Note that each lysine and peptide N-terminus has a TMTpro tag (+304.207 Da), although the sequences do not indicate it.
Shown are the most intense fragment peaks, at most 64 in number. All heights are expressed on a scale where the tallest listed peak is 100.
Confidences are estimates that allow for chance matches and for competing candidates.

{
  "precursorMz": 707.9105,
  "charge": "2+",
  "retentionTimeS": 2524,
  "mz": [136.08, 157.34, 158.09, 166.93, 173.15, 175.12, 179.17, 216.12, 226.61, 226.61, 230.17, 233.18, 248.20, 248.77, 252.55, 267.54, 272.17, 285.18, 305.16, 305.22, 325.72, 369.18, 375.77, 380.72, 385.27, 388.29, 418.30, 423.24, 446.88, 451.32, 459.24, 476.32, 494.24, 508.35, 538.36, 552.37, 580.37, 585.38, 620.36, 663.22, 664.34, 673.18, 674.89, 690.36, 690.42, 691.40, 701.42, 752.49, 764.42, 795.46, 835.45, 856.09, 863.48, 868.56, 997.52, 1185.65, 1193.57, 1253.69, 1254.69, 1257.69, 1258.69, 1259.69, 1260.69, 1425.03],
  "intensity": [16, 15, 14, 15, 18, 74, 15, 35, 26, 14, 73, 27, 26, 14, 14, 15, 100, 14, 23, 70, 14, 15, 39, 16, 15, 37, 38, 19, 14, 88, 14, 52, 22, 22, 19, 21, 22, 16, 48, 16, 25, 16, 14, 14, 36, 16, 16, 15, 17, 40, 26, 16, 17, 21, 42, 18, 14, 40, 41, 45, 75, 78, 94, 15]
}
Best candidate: LSDSQEK
Estimated probability: 75%
Lower-ranked matches: something else (prob. 25%)
Assigned peaks:
  451.32 y(1)
  580.37 y(2)
  795.46 y(4)
  997.52 y(6)
  418.30 b(1)
  620.36 b(3)
  835.45 b(5)
  690.42 y(3)-H2O
  691.40 y(3)-NH3
  305.22 whole tag

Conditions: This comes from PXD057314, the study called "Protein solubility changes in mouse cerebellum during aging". The sample originates from Mus musculus. The study examines how protein solubility in mouse cerebellum changes with age, profiling soluble and insoluble (insolubilome) tissue fractions. Samples were pooled in one 18-plex TMT set, and each run is one basic pH reverse phase fraction of that pooled mix. Sample details: run type: fraction series; material: cerebellum; fraction: 64. The digestion used trypsin. The instrument was Orbitrap Exploris 480, and the fragmentation method was HCD.